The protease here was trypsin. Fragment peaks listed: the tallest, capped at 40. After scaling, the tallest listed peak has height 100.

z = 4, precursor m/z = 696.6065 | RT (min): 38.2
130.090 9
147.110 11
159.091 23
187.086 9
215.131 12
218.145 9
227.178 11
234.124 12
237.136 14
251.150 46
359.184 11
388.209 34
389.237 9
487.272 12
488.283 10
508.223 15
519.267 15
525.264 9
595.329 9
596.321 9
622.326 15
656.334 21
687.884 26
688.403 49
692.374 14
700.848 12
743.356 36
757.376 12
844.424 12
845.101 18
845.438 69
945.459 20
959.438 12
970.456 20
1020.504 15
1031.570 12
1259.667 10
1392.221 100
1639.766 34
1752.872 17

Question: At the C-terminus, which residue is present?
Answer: Lysine, i.e. K.

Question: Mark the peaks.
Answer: y1 = 147.110; y5 = 519.267; y6 = 656.334; y7 = 743.356; y8 = 844.424; y9 = 945.459; y15 = 1639.766; y16 = 1752.872; y23+++ = 845.101; b2 = 251.150; b3 = 388.209; b4 = 487.272; b11 = 1259.667; immonium W = 159.091

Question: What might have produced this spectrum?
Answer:
- LHHVSSLAWLDEHTLVTTSHDASVK, almost certain